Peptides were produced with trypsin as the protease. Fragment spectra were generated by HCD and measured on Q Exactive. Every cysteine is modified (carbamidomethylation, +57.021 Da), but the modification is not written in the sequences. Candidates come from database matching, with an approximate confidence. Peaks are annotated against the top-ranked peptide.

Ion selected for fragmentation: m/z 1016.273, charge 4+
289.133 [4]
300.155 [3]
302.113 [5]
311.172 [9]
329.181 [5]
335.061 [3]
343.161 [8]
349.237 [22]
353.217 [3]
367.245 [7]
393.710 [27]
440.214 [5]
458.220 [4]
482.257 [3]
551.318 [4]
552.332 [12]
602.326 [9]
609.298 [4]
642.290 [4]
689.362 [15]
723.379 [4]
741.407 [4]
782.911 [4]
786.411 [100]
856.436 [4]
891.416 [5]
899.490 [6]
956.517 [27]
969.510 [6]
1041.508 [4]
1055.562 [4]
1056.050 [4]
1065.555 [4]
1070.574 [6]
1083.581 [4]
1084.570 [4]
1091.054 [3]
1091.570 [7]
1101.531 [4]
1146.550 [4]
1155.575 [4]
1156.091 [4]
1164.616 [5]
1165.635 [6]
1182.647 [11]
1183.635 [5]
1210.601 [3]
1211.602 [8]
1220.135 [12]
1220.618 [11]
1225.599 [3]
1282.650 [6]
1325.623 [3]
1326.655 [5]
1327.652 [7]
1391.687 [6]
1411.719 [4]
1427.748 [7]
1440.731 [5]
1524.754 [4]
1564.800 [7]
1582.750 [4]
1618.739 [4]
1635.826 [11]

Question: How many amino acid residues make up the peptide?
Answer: Number of residues: 40.

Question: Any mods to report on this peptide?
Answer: No.

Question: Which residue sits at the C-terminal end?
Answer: Arginine, R.

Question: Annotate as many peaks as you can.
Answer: y6 at 602.33, y7 at 689.36, y8 at 786.41, y8(2+) at 393.71, y9 at 899.49, y10 at 956.52, y15 at 1427.75, y16 at 1564.80, y16(2+) at 782.91, y17 at 1635.83, y21(2+) at 1055.56, y22(2+) at 1091.05, y23(2+) at 1155.58, y24(2+) at 1220.14, y26(2+) at 1326.66, y28(2+) at 1440.73, y34(3+) at 1164.62, b4 at 329.18, b8 at 741.41, b9 at 856.44, b10 at 969.51, b11 at 1083.58, b12 at 1182.65, y24-NH3(2+) at 1211.60, b4-H2O at 311.17, b11-H2O at 1065.56, int LEG at 300.16, int DLN at 343.16

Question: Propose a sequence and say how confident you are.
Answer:
#1 GAISLEGLDLNVVENVEEADFVLAHGTEALGLPSGSVSPR [98%]